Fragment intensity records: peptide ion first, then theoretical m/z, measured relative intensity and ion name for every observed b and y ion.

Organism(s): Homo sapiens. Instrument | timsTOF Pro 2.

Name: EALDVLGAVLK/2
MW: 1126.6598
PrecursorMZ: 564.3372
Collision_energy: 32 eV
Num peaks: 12
359.265 31 y3
429.198 24 b4
430.302 14 y4
487.324 100 y5
528.266 16 b5
600.408 91 y6
698.372 16 b7
699.476 52 y7
769.409 19 b8
814.503 98 y8
927.587 41 y9
998.624 23 y10

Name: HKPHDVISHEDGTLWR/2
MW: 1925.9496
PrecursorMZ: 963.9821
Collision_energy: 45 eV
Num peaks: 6
615.300 76 b5
632.352 65 y5
714.368 45 b6
747.378 100 y6
1013.480 51 y8
1295.613 61 b11

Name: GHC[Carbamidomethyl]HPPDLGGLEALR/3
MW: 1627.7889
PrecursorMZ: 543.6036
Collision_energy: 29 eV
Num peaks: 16
355.118 69 b3
401.158 87 b7++
488.283 21 y4
492.177 53 b4
514.722 51 b10++
569.317 59 y11++
571.264 100 b11++
601.367 23 y5
658.388 66 y6
715.410 43 y7
828.494 69 y8
943.521 26 y9
971.415 53 b9
1040.573 72 y10
1137.626 43 y11
1270.563 32 b12

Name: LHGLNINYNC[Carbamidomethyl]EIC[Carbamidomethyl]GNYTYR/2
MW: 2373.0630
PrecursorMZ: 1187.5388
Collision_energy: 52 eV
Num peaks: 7
535.299 77 b5
602.293 61 y4
648.383 100 b6
773.358 39 y6
933.388 54 y7
1046.472 49 y8
1335.546 39 y10

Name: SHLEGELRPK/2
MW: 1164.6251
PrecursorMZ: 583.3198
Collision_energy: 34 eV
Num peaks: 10
338.182 45 b3
467.225 77 b4
513.351 81 y4
524.246 42 b5
642.393 50 y5
653.289 65 b6
699.415 63 y6
828.457 100 y7
941.541 41 y8
1078.600 43 y9

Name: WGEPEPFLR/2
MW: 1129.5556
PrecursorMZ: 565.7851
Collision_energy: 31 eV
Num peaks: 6
373.151 51 b3
532.324 91 y4
661.367 42 y5
758.420 100 y6
887.462 48 y7
944.484 39 y8

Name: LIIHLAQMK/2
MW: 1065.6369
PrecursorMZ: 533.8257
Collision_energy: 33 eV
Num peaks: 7
278.153 53 y2
477.249 51 y4
477.318 70 b4
590.333 32 y5
727.392 70 y6
789.498 12 b7
840.476 100 y7

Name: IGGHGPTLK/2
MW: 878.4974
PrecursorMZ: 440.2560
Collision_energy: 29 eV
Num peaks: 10
260.197 78 y2
422.215 62 b5
458.297 62 y4
515.319 26 y5
519.267 100 b6
620.315 55 b7
652.378 38 y6
709.399 28 y7
733.399 22 b8
766.421 85 y8

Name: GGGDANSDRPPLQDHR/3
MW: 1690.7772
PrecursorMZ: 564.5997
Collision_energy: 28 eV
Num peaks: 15
287.099 36 b4
312.178 100 y2
427.205 45 y3
464.199 43 b10++
509.781 43 y8++
555.263 51 y4
567.294 56 y9++
610.810 62 y10++
667.832 66 y11++
668.347 56 y5
703.350 56 y12++
760.864 57 y13++
765.400 32 y6
789.374 16 y14++
862.453 5 y7